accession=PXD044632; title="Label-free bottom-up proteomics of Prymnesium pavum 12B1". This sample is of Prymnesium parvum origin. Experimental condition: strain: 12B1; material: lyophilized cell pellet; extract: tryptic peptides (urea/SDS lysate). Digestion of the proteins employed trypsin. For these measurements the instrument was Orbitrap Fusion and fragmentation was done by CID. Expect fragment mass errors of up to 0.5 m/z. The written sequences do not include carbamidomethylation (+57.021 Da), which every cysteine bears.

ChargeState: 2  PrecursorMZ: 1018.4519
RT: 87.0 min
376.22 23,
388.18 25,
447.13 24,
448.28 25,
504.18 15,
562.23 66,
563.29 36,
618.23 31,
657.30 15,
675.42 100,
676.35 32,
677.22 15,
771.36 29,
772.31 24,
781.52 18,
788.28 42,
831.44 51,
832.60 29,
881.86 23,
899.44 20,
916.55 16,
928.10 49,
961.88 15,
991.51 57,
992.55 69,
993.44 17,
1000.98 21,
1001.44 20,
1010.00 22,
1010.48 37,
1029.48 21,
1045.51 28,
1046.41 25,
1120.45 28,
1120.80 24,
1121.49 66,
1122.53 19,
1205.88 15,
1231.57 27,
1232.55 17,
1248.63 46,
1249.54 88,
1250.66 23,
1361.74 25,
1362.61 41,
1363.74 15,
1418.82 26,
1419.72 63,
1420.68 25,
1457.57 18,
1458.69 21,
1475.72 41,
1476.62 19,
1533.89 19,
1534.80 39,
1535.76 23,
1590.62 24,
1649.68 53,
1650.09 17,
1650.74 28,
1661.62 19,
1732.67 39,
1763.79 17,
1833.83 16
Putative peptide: NCLDDGLQECGVIDAATGK
Estimated confidence: confident, 99%
Runners-up: none in contention
Chemical formula: C81H134N24O33S2
Monoisotopic mass: 2034.8987 Da
Share of listed intensity explained: 40%
Backbone bonds with an ion: 12 of 18
Neutral mass: 2034.889 Da
Order not shown by the fragments: N1-L3, G11-V12, A16-K19
Peaks accounted for:
  376.22 y4
  388.18 b3
  447.13 y5
  562.23 y6
  618.23 b5
  657.30 b6-18 or y7-18
  675.42 y7
  676.35 y7+i
  771.36 b7-17
  788.28 b7
  831.44 y9
  832.60 y9+i
  899.44 b8-17
  916.55 b8
  991.51 y10
  1045.51 b9
  1120.45 y11
  1231.57 y12-17
  1232.55 y12-17+i
  1248.63 y12
  1361.74 y13
  1418.82 y14
  1457.57 b13-17
  1533.89 y15